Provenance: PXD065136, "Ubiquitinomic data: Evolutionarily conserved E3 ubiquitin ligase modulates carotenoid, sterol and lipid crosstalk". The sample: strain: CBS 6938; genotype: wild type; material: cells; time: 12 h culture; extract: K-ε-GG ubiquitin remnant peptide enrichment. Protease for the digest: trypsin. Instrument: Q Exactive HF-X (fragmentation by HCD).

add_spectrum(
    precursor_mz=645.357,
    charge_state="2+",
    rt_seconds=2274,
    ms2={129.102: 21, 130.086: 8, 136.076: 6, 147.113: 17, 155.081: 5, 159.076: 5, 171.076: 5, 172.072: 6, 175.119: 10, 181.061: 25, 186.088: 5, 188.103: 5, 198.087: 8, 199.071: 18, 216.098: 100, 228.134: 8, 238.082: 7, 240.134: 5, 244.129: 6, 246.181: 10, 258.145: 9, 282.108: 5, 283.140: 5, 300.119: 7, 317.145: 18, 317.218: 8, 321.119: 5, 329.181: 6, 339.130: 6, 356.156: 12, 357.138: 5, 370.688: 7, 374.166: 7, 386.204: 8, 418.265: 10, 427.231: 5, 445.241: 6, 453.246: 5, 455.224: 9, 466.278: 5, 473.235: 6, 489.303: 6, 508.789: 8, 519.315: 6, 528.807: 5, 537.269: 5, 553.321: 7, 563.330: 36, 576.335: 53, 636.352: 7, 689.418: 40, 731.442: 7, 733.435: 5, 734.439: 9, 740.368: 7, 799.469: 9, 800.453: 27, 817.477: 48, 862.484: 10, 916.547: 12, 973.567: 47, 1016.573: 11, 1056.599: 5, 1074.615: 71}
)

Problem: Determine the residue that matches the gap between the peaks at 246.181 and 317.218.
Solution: The two peaks differ by 71.037; this matches alanine (A), residue mass 71.037.

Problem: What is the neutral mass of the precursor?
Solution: From (m/z − 1.00728) × 2 we get 1288.699 Da.

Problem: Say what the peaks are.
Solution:
- 129.102: y1-H2O
- 130.086: y1-NH3
- 147.113: y1
- 159.076: int(TG)
- 188.103: a2
- 198.087: b2-H2O
- 199.071: b2-NH3
- 216.098: b2
- 228.134: int(VQ)
- 240.134: int(TGV-H2O)
- 246.181: y2
- 258.145: int(TGV)
- 300.119: b3-NH3
- 317.145: b3
- 317.218: y3
- 356.156: b4-H2O
- 357.138: b4-NH3
- 374.166: b4
- 386.204: int(QTGV)
- 418.265: y4
- 445.241: a5
- 455.224: b5-H2O
- 473.235: b5
- 519.315: y5
- 528.807: y11-H2O^2
- 576.335: y6
- 636.352: prec-H2O^2
- 689.418: y7
- 799.469: y8-H2O
- 800.453: y8-NH3
- 817.477: y8
- 916.547: y9
- 973.567: y10
- 1056.599: y11-H2O
- 1074.615: y11

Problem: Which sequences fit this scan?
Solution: SQTGVQLGTTAVK
Chance of being right: 99%

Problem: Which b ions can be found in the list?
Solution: b2, b3, b4 and b5.